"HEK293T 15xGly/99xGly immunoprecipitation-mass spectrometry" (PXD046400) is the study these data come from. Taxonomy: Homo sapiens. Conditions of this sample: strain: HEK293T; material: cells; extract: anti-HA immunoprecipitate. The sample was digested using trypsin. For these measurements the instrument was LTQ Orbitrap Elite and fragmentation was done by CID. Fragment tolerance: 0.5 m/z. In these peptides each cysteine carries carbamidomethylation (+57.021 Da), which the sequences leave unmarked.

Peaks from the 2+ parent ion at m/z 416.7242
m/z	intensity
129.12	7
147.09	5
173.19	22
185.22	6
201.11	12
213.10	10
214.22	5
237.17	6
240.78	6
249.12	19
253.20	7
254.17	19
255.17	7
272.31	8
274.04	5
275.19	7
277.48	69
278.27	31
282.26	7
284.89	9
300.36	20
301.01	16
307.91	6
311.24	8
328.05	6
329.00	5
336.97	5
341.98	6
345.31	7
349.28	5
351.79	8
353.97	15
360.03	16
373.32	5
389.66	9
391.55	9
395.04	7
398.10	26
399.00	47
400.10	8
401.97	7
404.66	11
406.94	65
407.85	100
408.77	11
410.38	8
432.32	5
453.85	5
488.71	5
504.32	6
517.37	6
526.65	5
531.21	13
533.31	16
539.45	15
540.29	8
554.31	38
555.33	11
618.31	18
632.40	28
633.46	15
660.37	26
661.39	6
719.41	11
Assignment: LSVEEQK 99%
Modified residues: none | Chemical formula: C35H61N9O14 | Theoretical neutral mass: 831.4338 Da | Precursor error: +0.1 ppm | Intensity explained: 27% | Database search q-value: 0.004 | Stretches of unproven order: none
Fragment matches: 129.12 = y1-H2O, 147.09 = y1, 173.19 = a2, 201.11 = b2, 272.31 = a3, 275.19 = y2, 282.26 = b3-H2O, 300.36 = b3, 407.85 = p-H2O++, 533.31 = y4, 632.40 = y5, 633.46 = y5 M+1, 719.41 = y6